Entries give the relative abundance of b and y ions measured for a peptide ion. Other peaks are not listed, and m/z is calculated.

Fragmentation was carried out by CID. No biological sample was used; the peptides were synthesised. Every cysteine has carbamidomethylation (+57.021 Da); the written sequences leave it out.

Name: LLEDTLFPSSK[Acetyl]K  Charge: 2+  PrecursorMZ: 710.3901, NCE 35
227.175 4 b2
317.218 2 y2
356.218 2 b3
404.250 2 y3
471.245 5 b4
491.282 4 y4
572.293 9 b5
588.335 100 y5
597.306 6 y10^2
653.848 3 y11^2
685.377 32 b6
735.404 68 y6
832.445 41 b7
848.488 16 y7
929.498 2 b8
949.535 9 y8
1016.530 2 b9
1064.562 12 y9
1103.562 1 b10
1193.605 16 y10
1273.667 4 b11

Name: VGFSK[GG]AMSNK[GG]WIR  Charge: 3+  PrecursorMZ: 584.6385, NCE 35
175.119 7 y1
288.203 18 y2
304.166 7 b3
317.171 1 b5^2
358.714 11 y4^2
391.198 5 b4
415.735 9 y5^2
418.210 2 b7^2
459.251 30 y6^2
461.726 3 b8^2
474.282 37 y3
518.748 1 b9^2
524.771 18 y7^2
560.290 21 y8^2
633.336 11 b5
639.817 16 b10^2
681.359 21 y9^2
704.373 18 b6
716.420 16 y4
724.875 72 y10^2
732.856 18 b11^2
789.398 41 b12^2
798.409 100 y11^2
826.920 60 y12^2
830.463 8 y5
835.413 19 b7
917.495 9 y6
922.445 7 b8
1036.488 3 b9
1048.536 2 y7
1119.573 2 y8

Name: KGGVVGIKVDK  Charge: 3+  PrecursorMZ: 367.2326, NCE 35
147.113 6 y1
245.155 2 y4^2
262.140 1 y2
301.697 1 y5^2
330.208 3 y6^2
342.214 3 b4
361.208 100 y3
379.742 3 y7^2
419.779 1 b9^2
441.282 2 b5
457.787 3 y9^2
477.293 20 b10^2
486.298 49 y10^2
489.303 4 y4
498.303 3 b6
611.388 2 b7
659.409 5 y6
758.477 1 y7

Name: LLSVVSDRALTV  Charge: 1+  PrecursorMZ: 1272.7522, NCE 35
512.344 5 b5
559.356 100 y5
674.383 5 y6
761.415 7 y7
860.484 7 y8
870.504 49 b8
941.541 10 b9
959.552 10 y9
1046.584 10 y10
1054.625 17 b10
1155.673 42 b11
1159.668 3 y11

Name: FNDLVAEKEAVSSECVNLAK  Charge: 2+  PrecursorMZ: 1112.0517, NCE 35
331.234 1 y3
377.146 9 b3
445.277 14 y4
490.230 3 b4
544.345 6 y5
553.779 4 y10^2
559.280 2 b10^2
589.298 6 b5
652.330 2 b12^2
653.819 3 y12^2
660.335 5 b6
695.846 2 b13^2
704.376 16 y6
717.867 4 y13^2
782.388 4 y14^2
789.378 12 b7
817.906 8 y15^2
833.419 10 y7
840.383 5 b15^2
867.441 5 y16^2
889.917 8 b16^2
917.473 3 b8
920.451 30 y8
923.983 35 y17^2
946.938 6 b17^2
981.496 15 y18^2
1003.480 15 b18^2
1007.483 100 y9
1038.999 6 b19^2
1046.515 32 b9
1106.551 1 y10
1117.552 6 b10
1177.588 40 y11
1216.621 42 b11
1303.653 9 b12
1306.631 58 y12
1390.685 5 b13
1434.726 33 y13
1519.728 8 b14
1563.768 22 y14
1634.805 40 y15
1679.758 2 b15
1733.874 4 y16
1778.827 5 b16
1892.870 4 b17

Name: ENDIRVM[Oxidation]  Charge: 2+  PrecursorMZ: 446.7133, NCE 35
166.053 22 y1
244.093 2 b2
265.122 41 y2
325.171 3 y5^2
359.120 3 b3
364.190 3 b6^2
382.192 2 y6^2
421.223 100 y3
472.204 2 b4
534.307 11 y4
628.305 2 b5
649.334 11 y5
727.373 4 b6

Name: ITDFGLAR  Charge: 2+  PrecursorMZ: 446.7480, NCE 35
175.119 2 y1
215.139 33 b2
246.156 6 y2
330.166 10 b3
359.240 5 y3
390.206 4 y7^2
416.262 27 y4
477.234 8 b4
534.256 3 b5
563.330 21 y5
647.340 3 b6
678.357 100 y6
718.377 2 b7
779.405 21 y7

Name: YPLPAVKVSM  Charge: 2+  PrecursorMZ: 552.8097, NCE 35
237.090 6 y2
261.123 22 b2
366.210 17 y7^2
374.207 30 b3
422.752 27 y8^2
434.768 3 b8^2
464.254 8 y4
471.260 10 b4
478.284 7 b9^2
542.297 2 b5
563.322 2 y5
634.359 6 y6
641.366 5 b6
731.412 100 y7
769.461 4 b7
844.496 15 y8
868.529 6 b8
941.549 1 y9
955.561 2 b9

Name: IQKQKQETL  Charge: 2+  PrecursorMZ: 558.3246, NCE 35
233.150 12 y2
242.150 49 b2
362.192 2 y3
370.245 6 b3
377.732 3 b6^2
437.753 37 y7^2
442.253 19 b7^2
490.251 9 y4
492.777 81 b8^2
498.303 26 b4
501.783 53 y8^2
618.346 25 y5
626.398 16 b5
746.404 32 y6
754.457 12 b6
874.499 100 y7
883.500 22 b7
984.547 1 b8
1002.558 2 y8

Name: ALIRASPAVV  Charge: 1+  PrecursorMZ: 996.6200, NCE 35
385.245 11 y4
454.314 25 b4
525.351 11 b5
543.314 4 y6
612.383 19 b6
699.415 6 y7
709.436 4 b7
780.473 19 b8
812.499 6 y8
879.541 100 b9
925.583 4 y9

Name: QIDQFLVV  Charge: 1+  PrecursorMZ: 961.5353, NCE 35
357.177 3 b3
485.235 2 b4
632.304 8 b5
745.388 28 b6
844.456 100 b7

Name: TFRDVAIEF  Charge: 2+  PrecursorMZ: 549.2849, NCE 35
166.086 12 y1
249.123 2 b2
295.129 24 y2
402.224 7 b7^2
405.224 2 b3
408.213 7 y3
466.745 65 b8^2
479.250 8 y4
520.251 3 b4
619.320 10 b5
690.357 14 b6
693.345 2 y6
803.441 100 b7
849.446 3 y7
932.484 41 b8